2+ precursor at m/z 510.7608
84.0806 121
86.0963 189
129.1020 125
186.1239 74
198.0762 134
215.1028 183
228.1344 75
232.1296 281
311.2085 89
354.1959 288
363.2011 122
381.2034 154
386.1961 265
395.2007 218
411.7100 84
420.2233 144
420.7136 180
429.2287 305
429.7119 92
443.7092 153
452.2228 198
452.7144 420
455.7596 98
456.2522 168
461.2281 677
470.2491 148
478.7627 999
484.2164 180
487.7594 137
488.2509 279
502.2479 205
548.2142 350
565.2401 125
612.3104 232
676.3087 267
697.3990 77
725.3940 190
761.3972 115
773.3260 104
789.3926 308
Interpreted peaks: y2 +NV at 232.1296, b4 at 548.2142, b5 +K at 676.3087, b6 +L at 789.3926, b6^2 at 395.2007, b7^2 +N at 452.2228, y2-NH3 at 215.1028, b4-CH4SO at 484.2164, b5-CH4SO at 612.3104, b6-CH4SO at 725.3940, b6-H2O^2 at 386.1961, b7-NH3^2 at 443.7092, a6 at 761.3972, parent-CH4SO^2 at 478.7627, parent-NH3^2 at 502.2479, immonium K-NH3 at 84.0806, immonium L/I at 86.0963
ID: REM(+15.99)DKLNV
Probability correct: 99%
PTMs: oxidation on M3
Calculated mass: 1019.5070 Da
Intensity explained: 52%
From protein: Geranylgeranyl diphosphate reductase, chloroplastic (KIW84_041657, A0A9D4XD85)
Position in protein: 455-462
Neutral mass: 1019.507 Da
Order not shown by the fragments: R1-D4

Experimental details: The sample under study is from Lathyrus oleraceus. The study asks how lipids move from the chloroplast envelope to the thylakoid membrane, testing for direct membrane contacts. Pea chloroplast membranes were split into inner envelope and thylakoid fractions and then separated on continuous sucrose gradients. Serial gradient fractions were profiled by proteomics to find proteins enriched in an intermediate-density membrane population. Sample conditions: material: chloroplast membrane fraction; extract: sucrose gradient membrane fraction, in-gel tryptic digest. Protease for the digest: trypsin. Note that the instrument was Orbitrap Eclipse.